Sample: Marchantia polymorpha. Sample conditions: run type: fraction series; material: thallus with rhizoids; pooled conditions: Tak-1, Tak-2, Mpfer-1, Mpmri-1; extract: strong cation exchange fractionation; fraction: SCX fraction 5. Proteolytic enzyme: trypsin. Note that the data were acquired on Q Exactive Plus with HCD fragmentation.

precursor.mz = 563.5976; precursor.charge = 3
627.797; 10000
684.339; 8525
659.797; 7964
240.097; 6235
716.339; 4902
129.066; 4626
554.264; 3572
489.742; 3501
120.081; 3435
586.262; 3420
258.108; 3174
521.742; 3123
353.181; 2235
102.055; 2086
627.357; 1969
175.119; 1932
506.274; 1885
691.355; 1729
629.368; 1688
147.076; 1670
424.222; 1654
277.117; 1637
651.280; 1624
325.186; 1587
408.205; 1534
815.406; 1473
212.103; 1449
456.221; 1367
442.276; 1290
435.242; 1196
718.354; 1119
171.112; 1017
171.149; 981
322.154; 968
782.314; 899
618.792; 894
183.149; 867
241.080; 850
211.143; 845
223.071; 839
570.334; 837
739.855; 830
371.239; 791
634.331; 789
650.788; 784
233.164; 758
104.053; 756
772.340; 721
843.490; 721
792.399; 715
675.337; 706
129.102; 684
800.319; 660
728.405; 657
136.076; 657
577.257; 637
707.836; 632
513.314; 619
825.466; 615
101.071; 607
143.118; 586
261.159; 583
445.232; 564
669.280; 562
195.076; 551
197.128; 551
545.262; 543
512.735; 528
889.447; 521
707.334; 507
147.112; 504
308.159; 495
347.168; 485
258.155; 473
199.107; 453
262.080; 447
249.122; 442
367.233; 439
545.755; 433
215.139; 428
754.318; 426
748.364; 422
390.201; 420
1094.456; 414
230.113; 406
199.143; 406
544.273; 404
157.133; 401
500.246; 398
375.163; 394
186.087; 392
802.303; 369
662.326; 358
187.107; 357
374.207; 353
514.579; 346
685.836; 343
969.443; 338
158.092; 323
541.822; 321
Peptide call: EQIFEMPTGGAAIM[Oxidation]R and a sodium ion in place of a proton (+21.982 Da), position not fixed by the fragments [90%]
Measured neutral mass: 1687.771 Da
Peak labels: 175.119 y1, 322.154 y2, 435.242 y3, 506.274 y4, 634.331 y6, 691.355 y7, 792.399 y8, 889.447 y9, 445.232 y9^2, 586.262 y11^2, 659.797 y12^2, 716.339 y13^2, 258.108 b2, 669.280 b5, 800.319 b6, 158.092 y1-NH3, 258.155 y2-CH4SO, 371.239 y3-CH4SO, 442.276 y4-CH4SO, 513.314 y5-CH4SO, 570.334 y6-CH4SO, 627.357 y7-CH4SO, 728.405 y8-CH4SO, 554.264 y11-CH4SO^2, 577.257 y11-H2O^2, 627.797 y12-CH4SO^2, 650.788 y12-H2O^2, 684.339 y13-CH4SO^2, 707.334 y13-H2O^2, 240.097 b2-H2O, 241.080 b2-NH3, 353.181 b3-H2O, 500.246 b4-H2O, 651.280 b5-H2O, 782.314 b6-H2O, 1094.456 b10-H2O, 102.055 a1, 230.113 a2, 186.087 int GGA, 101.071 Q immonium, 104.053 M immonium, 120.081 F immonium, 707.836 y13-H2O^2 iso1